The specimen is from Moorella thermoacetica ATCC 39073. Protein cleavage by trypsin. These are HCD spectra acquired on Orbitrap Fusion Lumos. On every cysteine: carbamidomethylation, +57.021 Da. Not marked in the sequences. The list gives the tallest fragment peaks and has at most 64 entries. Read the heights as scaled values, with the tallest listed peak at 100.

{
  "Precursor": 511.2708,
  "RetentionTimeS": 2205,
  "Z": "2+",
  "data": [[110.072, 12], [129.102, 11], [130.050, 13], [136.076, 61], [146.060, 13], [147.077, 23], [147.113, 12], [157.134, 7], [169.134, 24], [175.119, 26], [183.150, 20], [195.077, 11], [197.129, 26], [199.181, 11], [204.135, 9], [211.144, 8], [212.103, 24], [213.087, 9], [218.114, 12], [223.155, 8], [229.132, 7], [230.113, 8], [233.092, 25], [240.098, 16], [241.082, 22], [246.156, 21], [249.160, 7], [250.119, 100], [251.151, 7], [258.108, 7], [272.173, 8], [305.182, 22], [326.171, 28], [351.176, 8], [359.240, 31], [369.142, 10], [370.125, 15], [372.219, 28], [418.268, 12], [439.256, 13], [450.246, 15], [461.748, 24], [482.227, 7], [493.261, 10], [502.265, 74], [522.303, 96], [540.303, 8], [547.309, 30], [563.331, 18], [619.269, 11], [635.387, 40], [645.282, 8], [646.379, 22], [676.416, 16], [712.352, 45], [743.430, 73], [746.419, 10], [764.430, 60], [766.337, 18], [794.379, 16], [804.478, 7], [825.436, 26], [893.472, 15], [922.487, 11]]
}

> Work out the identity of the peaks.
imm. Y (136.076), y1 (175.119), y2-NH3 (229.132), a2 (230.113), b2-H2O (240.098), b2-NH3 (241.082), y2 (246.156), b2 (258.108), y3 (359.240), b3-H2O (369.142), b3-NH3 (370.125), b4-H2O (482.227), precursor-H2O²⁺ (502.265), y4 (522.303), y5 (635.387), b5-H2O (645.282), y6-H2O (746.419), y6 (764.430), y7 (893.472)

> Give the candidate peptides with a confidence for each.
QEEIYLAR
Confidence: 0.99
Other possibilities: none close
Likely also present: NYPVELTGK (2+, m/z 510.77): y1 (147.113), y2 (204.135), y3 (305.182), y4 (418.268), y5 (547.309), y6 (646.379), y7 (743.430)